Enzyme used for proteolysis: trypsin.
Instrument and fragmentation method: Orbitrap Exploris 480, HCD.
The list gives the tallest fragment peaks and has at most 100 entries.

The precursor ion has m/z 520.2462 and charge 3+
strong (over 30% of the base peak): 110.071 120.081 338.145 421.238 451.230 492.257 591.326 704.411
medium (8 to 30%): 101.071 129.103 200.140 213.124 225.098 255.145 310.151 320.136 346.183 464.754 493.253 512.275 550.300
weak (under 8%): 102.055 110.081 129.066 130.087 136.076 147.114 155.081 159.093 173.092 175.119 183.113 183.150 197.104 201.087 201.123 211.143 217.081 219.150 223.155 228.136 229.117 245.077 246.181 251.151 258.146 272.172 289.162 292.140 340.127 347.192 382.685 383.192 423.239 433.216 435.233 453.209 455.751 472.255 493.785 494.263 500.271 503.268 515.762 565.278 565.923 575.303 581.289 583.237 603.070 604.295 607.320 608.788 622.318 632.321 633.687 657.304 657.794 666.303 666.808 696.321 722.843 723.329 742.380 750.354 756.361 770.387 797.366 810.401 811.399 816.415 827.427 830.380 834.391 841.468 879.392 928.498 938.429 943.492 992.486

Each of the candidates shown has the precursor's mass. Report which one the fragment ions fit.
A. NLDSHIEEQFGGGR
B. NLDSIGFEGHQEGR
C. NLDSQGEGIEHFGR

Candidate A, NLDSHIEEQFGGGR. A count of matched b and y ions gives 13 for A, 6 for B and 6 for C.

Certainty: firm
Matched peaks: 175.119: y1, 289.162: y3, 346.183: y4, 493.253: y5, 750.354: y7, 879.392: y8, 992.486: y9, 565.278: y10++, 608.788: y11++, 666.303: y12++, 722.843: y13++, 228.136: b2, 938.429: b8, 657.304: y12-H2O++, 657.794: y12-NH3++, 200.140: a2, 101.071: immonium Q, 102.055: immonium E, 110.071: immonium H, 120.081: immonium F, 666.808: y12++ M+1